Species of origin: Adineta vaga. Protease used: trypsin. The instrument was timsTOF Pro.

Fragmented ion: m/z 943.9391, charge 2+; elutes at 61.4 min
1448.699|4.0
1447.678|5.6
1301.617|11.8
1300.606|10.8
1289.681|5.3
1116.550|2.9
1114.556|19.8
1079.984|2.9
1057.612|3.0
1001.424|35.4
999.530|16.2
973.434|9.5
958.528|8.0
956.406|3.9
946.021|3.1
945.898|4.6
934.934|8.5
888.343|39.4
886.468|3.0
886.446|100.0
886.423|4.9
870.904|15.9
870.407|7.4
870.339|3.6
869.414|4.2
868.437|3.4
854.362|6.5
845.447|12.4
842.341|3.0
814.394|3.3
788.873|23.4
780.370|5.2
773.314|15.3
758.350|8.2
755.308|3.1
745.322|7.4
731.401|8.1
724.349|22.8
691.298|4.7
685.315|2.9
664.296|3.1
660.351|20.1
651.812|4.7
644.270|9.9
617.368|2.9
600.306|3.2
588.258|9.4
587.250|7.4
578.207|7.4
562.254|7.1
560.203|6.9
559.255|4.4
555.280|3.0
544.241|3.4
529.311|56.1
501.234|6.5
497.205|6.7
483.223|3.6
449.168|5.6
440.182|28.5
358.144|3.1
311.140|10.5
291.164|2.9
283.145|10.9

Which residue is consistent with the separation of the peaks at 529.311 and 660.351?
The residue matching the gap of 131.040 is methionine (M), residue mass 131.040.

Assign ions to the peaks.
529.31 y4 | 660.35 y5 +M | 886.45 y7 +PE | 999.53 y8 +I | 1114.56 y9 +D | 1447.68 y12 +FGE | 724.35 y12++ | 788.87 y13++ +E | 870.41 y14++ +Y | 311.14 b2 +FY | 440.18 b3 +E | 587.25 b4 +F | 644.27 b5 +G | 773.31 b6 +E | 888.34 b7 +D | 1001.42 b8 +I | 868.44 y7-H2O | 869.41 y7-NH3 | 755.31 b6-H2O | 870.34 b7-H2O | 283.15 a2 | 559.26 a4 | 745.32 a6 | 973.43 a8 | 934.93 prec-H2O++ | 358.14 internal PEM | 449.17 internal FGED | 497.21 internal YEFG

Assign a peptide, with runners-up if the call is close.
{"FYEFGEDIPEMPERK": 0.99}

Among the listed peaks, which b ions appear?
b2, b3, b4, b5, b6, b7 and b8.

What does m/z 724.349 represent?
The m/z 724.349 peak is y12++, meaning the last 12 residues (FGEDIPEMPERK), charge 2+.